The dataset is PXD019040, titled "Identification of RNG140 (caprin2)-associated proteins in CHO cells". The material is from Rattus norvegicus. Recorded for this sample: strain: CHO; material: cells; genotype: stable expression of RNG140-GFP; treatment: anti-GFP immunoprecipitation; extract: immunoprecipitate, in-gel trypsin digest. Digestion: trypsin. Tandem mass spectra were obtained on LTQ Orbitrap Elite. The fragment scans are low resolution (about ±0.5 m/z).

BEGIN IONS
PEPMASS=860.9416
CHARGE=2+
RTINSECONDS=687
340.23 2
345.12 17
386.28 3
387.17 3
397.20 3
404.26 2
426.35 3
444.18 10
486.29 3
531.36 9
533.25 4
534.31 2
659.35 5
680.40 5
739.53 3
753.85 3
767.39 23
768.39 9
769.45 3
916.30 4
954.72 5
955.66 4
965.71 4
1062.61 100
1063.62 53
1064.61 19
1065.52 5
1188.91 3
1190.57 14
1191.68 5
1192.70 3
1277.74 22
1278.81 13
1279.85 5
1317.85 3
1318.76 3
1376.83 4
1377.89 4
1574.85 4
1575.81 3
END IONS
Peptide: SQEVSKPVVSFEQEK
Match probability: 99%
Modified residues: none | Elemental formula: C75H121N19O27 | Calculated mass: 1719.8679 Da | Matched intensity: 86% | Residues the ladder does not order: S1-E3, Q13-E14
Ion assignments:
404.26 y3 +QEK
533.25 y4 +E
680.40 y5 +F
767.39 y6 +S
965.71 y8 +VV
1062.61 y9 +P
1190.57 y10 +K
1277.74 y11 +S
1376.83 y12 +V
345.12 b3 +SQE
444.18 b4 +V
531.36 b5 +S
659.35 b6 +K
954.72 b9 +PVV
1188.91 b11 +SF
1317.85 b12 +E
1574.85 b14 +QE
386.28 y3-H2O
387.17 y3-NH3
426.35 b4-H2O
739.53 b7-NH3
768.39 y6 isotope
1063.62 y9 isotope
1191.68 y10 isotope
1278.81 y11 isotope
1318.76 b12 isotope
1377.89 y12 isotope
1575.81 b14 isotope